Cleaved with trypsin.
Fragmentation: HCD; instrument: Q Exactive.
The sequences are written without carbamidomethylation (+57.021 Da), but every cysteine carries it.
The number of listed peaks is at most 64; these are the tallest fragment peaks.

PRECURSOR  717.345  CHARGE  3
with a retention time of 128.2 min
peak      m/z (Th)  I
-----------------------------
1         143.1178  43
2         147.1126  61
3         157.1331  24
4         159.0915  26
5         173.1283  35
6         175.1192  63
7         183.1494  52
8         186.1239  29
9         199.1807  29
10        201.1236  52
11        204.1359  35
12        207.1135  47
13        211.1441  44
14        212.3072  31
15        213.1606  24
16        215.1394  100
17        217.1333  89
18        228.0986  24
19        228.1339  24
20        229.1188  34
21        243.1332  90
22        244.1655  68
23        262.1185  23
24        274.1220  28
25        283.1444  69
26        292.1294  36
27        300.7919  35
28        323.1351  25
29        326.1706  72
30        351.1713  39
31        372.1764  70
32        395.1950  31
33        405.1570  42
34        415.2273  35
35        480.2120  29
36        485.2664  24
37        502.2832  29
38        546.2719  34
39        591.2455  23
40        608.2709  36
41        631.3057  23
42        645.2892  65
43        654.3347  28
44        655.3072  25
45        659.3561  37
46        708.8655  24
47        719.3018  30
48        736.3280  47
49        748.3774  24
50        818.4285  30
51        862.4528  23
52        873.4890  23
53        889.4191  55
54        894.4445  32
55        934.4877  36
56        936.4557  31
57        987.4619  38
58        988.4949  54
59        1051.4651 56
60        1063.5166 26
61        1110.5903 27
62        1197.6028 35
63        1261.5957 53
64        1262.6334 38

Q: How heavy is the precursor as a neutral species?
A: 2149.013 Da, found by subtracting 1.00728 from the m/z and multiplying the difference by 3.

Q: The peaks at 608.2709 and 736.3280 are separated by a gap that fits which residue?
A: Gap of 128.0571 observed, consistent with residue mass 128.0586 for glutamine (Q).

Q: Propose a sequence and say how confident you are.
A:
1) LEELCPFPLDSLQQEM[+15.9949]GK	0.99

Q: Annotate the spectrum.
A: 147.11 = y1; 204.14 = y2; 351.17 = y3; 480.21 = y4; 608.27 = y5; 736.33 = y6; 936.46 = y8; 1051.47 = y9; 1261.60 = y11; 631.31 = y11^2+; 243.13 = b2; 372.18 = b3; 485.27 = b4; 645.29 = b5; 889.42 = b7; 186.12 = y2-H2O; 591.25 = y5-NH3; 719.30 = y6-NH3; 1197.60 = y11-CH4SO; 215.14 = a2; 326.17 = internal PLD; 405.16 = internal CPF

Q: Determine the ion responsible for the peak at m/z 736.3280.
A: For m/z 736.3280, the assignment is y6: the last 6 residues (QQEMGK), charge 1+.

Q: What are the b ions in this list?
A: b2, b3, b4, b5 and b7.

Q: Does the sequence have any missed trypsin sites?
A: No.

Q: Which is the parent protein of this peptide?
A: 2-oxoadipate dehydrogenase complex component E1 (Dhtkd1, Q4KLP0), residues 835 to 852.